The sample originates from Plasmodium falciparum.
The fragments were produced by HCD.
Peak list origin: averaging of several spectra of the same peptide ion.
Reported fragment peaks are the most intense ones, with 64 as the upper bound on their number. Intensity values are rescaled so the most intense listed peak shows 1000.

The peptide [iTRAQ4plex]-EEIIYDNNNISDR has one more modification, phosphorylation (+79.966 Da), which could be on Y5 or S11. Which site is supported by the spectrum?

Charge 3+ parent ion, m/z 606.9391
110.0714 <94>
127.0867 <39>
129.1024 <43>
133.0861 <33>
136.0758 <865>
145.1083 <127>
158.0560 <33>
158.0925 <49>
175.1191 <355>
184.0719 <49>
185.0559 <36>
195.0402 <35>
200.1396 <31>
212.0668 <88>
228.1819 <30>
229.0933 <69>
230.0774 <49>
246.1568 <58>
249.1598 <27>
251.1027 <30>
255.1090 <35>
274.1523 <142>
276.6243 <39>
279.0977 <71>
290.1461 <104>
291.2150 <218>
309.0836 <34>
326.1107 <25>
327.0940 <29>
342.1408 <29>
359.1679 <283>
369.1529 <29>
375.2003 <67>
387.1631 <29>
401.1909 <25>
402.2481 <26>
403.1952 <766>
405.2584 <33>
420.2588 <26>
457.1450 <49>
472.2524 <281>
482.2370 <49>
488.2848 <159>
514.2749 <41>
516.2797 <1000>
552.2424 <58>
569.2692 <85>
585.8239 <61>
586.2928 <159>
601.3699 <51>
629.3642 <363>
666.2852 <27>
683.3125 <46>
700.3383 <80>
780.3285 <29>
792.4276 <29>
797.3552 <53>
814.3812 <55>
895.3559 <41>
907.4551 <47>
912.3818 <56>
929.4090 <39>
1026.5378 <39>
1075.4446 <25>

So it is S11: [iTRAQ4plex]-EEIIYDNNNIS[Phospho]DR. The modification must be on S11, not on Y5, to fit y3+ at 457.1450, b5+ at 792.4276 and b6+ at 907.4551.

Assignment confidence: confident
Peak labels: b3+ = 516.2797, immonium Y = 136.0758, b2+ = 403.1952, b4+ = 629.3642, y1+ = 175.1191, y3-H3PO4+ = 359.1679, y4-H3PO4+ = 472.2524, y5-H3PO4+ = 586.2928, a3+ = 488.2848, b1+ = 274.1523, tag ion = 145.1083, y2+ = 290.1461, y6-H3PO4+ = 700.3383, YD internal = 279.0977, NN internal = 229.0933, a2+ = 375.2003, a1+ = 246.1568, y7-H3PO4+ = 814.3812, a4+ = 601.3699, y1-NH3+ = 158.0925, y3+ = 457.1450, DN internal = 230.0774, b6+ = 907.4551, y8-H3PO4+ = 929.4090, YD-CO internal = 251.1027, b5+ = 792.4276